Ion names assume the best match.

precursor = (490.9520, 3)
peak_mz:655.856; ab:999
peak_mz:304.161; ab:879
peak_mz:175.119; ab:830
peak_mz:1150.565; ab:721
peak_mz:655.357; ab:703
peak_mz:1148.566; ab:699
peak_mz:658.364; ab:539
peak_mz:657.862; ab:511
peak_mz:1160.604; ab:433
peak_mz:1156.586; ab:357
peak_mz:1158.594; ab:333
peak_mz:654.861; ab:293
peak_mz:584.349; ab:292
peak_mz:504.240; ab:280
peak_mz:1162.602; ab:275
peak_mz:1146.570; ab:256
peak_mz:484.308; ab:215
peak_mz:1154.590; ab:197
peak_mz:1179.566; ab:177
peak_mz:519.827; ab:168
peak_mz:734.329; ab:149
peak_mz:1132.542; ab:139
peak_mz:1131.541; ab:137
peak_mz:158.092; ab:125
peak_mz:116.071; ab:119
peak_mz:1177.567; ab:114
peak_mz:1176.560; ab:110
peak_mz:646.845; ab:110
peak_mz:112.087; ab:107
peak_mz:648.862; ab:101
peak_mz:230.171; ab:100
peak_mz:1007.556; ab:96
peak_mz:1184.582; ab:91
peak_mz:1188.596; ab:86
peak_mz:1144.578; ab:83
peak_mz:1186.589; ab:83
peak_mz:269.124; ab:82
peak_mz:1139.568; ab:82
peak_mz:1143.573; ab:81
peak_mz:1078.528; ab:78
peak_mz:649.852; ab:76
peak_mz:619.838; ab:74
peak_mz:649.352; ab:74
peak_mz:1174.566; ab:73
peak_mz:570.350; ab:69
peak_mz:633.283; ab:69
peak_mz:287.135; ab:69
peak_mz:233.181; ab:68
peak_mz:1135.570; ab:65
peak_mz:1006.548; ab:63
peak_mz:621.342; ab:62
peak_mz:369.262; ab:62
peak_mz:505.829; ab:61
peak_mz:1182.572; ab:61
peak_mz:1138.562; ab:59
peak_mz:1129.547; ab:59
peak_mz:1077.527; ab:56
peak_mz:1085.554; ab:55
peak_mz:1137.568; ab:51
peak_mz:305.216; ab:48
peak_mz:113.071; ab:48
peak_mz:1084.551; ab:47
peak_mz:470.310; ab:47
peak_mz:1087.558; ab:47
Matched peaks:
y1+: 175.12
y2+: 304.16
y4+: 504.24
y5+: 633.28
y6+: 734.33
b1++: 369.26
b3++: 484.31
b4++: 519.83
b5++: 584.35
b6++: 648.86
y1-NH3+: 158.09
y2-NH3+: 287.14
Imm-R-NH3: 112.09
cleaved tag: 305.22
Assignment: [TMTpro]-K[TMTpro]TEAEER [very high]
Chemical formula: C50[13C]14H109N13[15N]4O21
Theoretical neutral mass: 1469.8335 Da
Intensity explained: 27%
Bond coverage: 6 of 6
Protein: Protein RRP5 homolog (PDCD11, Q14690)
Stretches of unproven order: none

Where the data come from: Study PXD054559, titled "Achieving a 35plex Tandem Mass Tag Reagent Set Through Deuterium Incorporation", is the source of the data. Sample: Homo sapiens. Conditions of this sample: material: cells. Digestion: trypsin. Spectra were acquired by HCD fragmentation.